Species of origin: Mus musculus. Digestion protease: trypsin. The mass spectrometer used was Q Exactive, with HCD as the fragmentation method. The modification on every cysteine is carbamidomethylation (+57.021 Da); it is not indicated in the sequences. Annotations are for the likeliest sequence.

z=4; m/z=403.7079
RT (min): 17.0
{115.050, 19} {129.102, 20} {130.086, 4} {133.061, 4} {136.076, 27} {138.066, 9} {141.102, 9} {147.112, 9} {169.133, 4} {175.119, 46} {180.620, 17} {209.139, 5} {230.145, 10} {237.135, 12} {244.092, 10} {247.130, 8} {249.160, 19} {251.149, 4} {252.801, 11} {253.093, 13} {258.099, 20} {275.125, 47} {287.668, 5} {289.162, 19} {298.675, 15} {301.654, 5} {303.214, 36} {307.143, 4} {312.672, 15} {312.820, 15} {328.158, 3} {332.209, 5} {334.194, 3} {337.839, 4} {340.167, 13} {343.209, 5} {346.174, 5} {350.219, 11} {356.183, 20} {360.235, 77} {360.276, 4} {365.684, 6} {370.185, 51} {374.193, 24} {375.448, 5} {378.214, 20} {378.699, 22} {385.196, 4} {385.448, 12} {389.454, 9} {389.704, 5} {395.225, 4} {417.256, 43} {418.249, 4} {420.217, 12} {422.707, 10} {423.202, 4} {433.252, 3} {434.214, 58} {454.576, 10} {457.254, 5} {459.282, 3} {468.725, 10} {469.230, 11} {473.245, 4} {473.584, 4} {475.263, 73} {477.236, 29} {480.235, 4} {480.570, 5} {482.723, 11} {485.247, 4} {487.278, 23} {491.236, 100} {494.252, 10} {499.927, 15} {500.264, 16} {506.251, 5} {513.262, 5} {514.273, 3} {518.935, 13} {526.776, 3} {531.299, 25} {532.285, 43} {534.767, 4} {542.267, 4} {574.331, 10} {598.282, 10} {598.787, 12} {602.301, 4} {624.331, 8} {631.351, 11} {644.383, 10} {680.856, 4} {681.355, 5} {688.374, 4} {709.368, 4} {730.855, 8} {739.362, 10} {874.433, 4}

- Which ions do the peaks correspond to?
  - y1+ +R, 175.119
- y2+ +K[+114.0429], 417.256
- y3+ +D, 532.285
- y4+ +V, 631.351
- b2+ +HH, 275.125
- b2++, 138.066
- b3+ +V, 374.193
- b4+ +L, 487.278
- b5+ +H, 624.331
- b5++, 312.672
- b6+ +D, 739.362
- b6++, 370.185
- b7++ +Q, 434.214
- b8++ +N, 491.236
- b10++ +VD, 598.282
- y3-H2O+, 514.273
- b3-H2O+, 356.183
- b8-NH3++, 482.723
- a4+, 459.282
- int HVL, 350.219
- b10++ iso1, 598.787

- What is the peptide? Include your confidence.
  HHVLHDQNVDK[+114.0429]R (very high, 99%)